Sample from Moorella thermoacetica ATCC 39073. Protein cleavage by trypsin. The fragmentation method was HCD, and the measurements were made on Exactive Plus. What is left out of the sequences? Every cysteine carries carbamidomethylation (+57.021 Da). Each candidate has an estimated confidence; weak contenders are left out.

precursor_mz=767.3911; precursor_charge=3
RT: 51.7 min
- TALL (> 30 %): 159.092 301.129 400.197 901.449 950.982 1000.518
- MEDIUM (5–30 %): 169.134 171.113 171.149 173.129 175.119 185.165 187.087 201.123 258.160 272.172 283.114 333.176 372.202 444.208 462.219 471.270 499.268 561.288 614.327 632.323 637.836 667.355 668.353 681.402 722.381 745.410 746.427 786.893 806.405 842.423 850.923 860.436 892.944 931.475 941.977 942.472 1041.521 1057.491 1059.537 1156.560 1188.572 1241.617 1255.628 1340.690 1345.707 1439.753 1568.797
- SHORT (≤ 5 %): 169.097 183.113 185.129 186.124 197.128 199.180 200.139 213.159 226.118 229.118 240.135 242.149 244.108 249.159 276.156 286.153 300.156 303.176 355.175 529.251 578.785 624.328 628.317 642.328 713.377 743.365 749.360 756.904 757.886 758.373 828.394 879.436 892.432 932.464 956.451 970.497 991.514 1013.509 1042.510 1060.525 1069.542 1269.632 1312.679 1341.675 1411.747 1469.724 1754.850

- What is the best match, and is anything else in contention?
  * GGWVVTQERVEQADIAVEGEK (0.99)

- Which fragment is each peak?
  159.092 -> imm W | 171.113 -> int AV | 173.129 -> int VT-CO | 183.113 -> int VT-H2O | 185.129 -> int IA | 201.123 -> int VT | 229.118 -> int VE | 244.108 -> int GW | 258.160 -> int WV-CO | 276.156 -> y(2) | 283.114 -> b(3)-H2O | 286.153 -> int WV | 300.156 -> int ADI | 301.129 -> b(3) | 333.176 -> y(3) | 372.202 -> a(4) | 400.197 -> b(4) | 444.208 -> y(4)-H2O | 462.219 -> y(4) | 471.270 -> a(5) | 499.268 -> b(5) | 561.288 -> y(5) | 632.323 -> y(6) | 713.377 -> y(13)-H2O^2 | 722.381 -> y(13)^2 | 745.410 -> y(7) | 786.893 -> y(14)^2 | 842.423 -> y(8)-H2O | 850.923 -> y(15)^2 | 860.436 -> y(8) | 892.944 -> y(16)-NH3^2 | 901.449 -> y(16)^2 | 931.475 -> y(9) | 941.977 -> y(17)-H2O^2 | 942.472 -> y(17)-NH3^2 | 950.982 -> y(17)^2 | 991.514 -> y(18)-H2O^2 | 1000.518 -> y(18)^2 | 1013.509 -> b(9) | 1041.521 -> y(10)-H2O | 1042.510 -> y(10)-NH3 | 1059.537 -> y(10) | 1188.572 -> y(11) | 1241.617 -> b(11) | 1269.632 -> y(12)-H2O

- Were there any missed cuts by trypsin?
  The missed-cleavage count is 1, with no cut after R9.

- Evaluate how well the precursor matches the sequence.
  Theoretical m/z = 767.3888, thus error = +3.1 ppm.